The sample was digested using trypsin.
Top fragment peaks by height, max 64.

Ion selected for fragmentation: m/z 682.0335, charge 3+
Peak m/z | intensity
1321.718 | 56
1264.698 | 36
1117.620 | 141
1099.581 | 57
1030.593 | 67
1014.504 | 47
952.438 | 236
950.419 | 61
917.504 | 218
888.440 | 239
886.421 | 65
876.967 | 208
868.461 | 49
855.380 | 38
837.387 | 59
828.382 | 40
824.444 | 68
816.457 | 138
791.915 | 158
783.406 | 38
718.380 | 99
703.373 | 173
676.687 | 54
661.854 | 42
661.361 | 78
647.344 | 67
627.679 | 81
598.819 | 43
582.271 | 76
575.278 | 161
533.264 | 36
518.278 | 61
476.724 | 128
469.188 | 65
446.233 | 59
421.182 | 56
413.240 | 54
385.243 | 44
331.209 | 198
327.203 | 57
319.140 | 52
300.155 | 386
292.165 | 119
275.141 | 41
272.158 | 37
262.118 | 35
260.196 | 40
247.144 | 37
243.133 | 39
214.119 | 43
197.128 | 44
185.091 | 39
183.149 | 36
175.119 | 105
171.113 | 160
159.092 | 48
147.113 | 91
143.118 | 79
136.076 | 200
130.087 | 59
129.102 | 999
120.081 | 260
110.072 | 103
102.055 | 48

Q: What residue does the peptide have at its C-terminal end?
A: Arginine, R.

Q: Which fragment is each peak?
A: {"175.119": "y(1) +R", "331.209": "y(3) +GV", "446.233": "y(4) +D", "575.278": "y(5) +E", "703.373": "y(6) +K", "816.457": "y(7) +L", "917.504": "y(8) +T", "1030.593": "y(9) +I", "1117.620": "y(10) +S", "1264.698": "y(11) +F", "1321.718": "y(12) +G", "661.361": "y(12)²⁺", "718.380": "y(13)²⁺ +N", "791.915": "y(14)²⁺ +F", "876.967": "y(16)²⁺ +GI", "627.679": "y(17)³⁺ +K", "292.165": "b(2) +YK", "1014.504": "b(9)", "783.406": "y(14)-NH3²⁺", "868.461": "y(16)-NH3²⁺", "275.141": "b(2)-NH3", "319.140": "internal-FNG", "102.055": "immonium E", "120.081": "immonium F", "136.076": "immonium Y"}

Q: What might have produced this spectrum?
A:
* YKGIFNGFSITLKEDGVR: very high, 99%
Probably co-isolated: LGELPSWIM[+15.9949]M[+15.9949]R/2 at m/z 682.84, with b(2) 171.113, b(3) 300.155, b(4) 413.240, y(3) 469.188, y(4) 582.271, y(6) 855.380, y(7) 952.438